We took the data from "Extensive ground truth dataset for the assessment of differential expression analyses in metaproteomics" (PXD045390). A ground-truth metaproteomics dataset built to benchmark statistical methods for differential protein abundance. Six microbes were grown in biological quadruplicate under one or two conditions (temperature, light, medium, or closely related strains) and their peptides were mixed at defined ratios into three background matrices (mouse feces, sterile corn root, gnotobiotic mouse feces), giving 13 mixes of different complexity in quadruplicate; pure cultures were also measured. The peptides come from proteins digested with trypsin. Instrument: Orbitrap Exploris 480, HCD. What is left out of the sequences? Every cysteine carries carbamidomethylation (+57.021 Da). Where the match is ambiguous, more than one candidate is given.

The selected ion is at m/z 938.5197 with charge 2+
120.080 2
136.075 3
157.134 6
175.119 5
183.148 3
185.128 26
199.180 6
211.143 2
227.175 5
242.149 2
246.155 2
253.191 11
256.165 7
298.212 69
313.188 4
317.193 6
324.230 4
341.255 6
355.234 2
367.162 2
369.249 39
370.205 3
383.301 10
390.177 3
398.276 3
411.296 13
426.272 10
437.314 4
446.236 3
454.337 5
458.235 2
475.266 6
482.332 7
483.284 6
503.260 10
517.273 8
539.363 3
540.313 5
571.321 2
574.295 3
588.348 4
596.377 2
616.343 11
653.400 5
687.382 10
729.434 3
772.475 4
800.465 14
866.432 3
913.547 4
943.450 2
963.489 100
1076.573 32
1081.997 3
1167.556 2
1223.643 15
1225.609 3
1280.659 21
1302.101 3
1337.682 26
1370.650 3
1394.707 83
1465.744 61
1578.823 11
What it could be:
  LAIIAGGGFLPSYVAEAAR - 0.99
Molecular formula: C87H138N22O24; Precursor mass error: -0.3 ppm; Intensity explained: 83%; Backbone bonds with an ion: 16 of 18; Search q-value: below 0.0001; Neutral mass: 1875.025 Da; Order not shown by the fragments: L1-A2, S12-Y13
Peaks accounted for:
m/z 175.119: y1
m/z 246.155: y2
m/z 317.193: y3
m/z 446.236: y4
m/z 517.273: y5
m/z 616.343: y6
m/z 866.432: y8
m/z 963.489: y9
m/z 1076.573: y10
m/z 1223.643: y11
m/z 1280.659: y12
m/z 1337.682: y13
m/z 1394.707: y14
m/z 1465.744: y15
m/z 1578.823: y16
m/z 185.128: b2
m/z 298.212: b3
m/z 411.296: b4
m/z 482.332: b5
m/z 596.377: b7
m/z 653.400: b8
m/z 800.465: b9
m/z 913.547: b10
m/z 157.134: a2
m/z 383.301: a4
m/z 454.337: a5
m/z 772.475: a9
m/z 183.148: LP-CO internal
m/z 199.180: II-CO internal
m/z 211.143: LP internal
m/z 227.175: II internal
m/z 242.149: IAG internal
m/z 355.234: IIAG internal
m/z 369.249: AIIA internal
m/z 120.080: immonium F
m/z 136.075: immonium Y